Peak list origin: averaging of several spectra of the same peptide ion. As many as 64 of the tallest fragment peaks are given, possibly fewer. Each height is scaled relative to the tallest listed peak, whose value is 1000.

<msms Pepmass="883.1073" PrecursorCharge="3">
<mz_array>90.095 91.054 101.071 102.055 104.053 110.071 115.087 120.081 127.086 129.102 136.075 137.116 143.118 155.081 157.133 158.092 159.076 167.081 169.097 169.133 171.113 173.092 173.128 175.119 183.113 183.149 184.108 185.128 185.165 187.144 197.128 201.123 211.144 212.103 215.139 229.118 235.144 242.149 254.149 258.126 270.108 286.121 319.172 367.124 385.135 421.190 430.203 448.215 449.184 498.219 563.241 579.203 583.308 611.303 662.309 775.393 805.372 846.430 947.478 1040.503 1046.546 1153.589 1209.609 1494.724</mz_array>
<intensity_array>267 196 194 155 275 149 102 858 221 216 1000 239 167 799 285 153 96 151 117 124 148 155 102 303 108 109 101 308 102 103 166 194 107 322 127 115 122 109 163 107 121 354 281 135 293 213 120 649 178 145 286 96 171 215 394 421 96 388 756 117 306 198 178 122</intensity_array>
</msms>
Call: AIFPNPN(+0.98)GDLLPGMYVTALVDEGSR
Match confidence: probable
Other possibilities: AIFPN(+0.98)PNGDLLPGMYVTALVDEGSR - unlikely
The peaks do not settle the modification site.
Elemental formula: C118H183N29O38S
Calculated monoisotopic mass: 2646.3000 Da
Organism: Escherichia coli
Order not fixed by the main ion series: A1-I2, F3-L10, P12-M14, G23-S24
Peak identities (top candidate): 102.06 (Imm-E); 104.05 (Imm-M); 120.08 (Imm-F); 127.09 (internal PG-CO); 136.08 (Imm-Y); 155.08 (internal PG); 157.13 (a2); 158.09 (y1-NH3); 173.09 (internal TA); 173.13 (internal VT-CO); 175.12 (y1); 183.11 (internal VT-H2O); 183.15 (internal LP-CO); 184.11 (internal PN-CO); 185.13 (b2); 201.12 (internal VT); 211.14 (internal LP); 212.10 (internal PN); 229.12 (internal DL); 270.11 (internal PN(+0.98)G); 286.12 (internal PGM); 319.17 (y3); 385.14 (internal PN(+0.98)GD); 430.20 (y4-H2O); 448.22 (y4); 449.18 (internal PGMY); 498.22 (internal PN(+0.98)GDL); 563.24 (y5); 611.30 (internal PN(+0.98)GDLL); 662.31 (y6); 775.39 (y7); 846.43 (y8); 947.48 (y9); 1040.50 (b10); 1046.55 (y10); 1153.59 (b11); 1209.61 (y11); 1494.72 (y14)

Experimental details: Species sampled: Escherichia coli. Method used for fragmentation: HCD.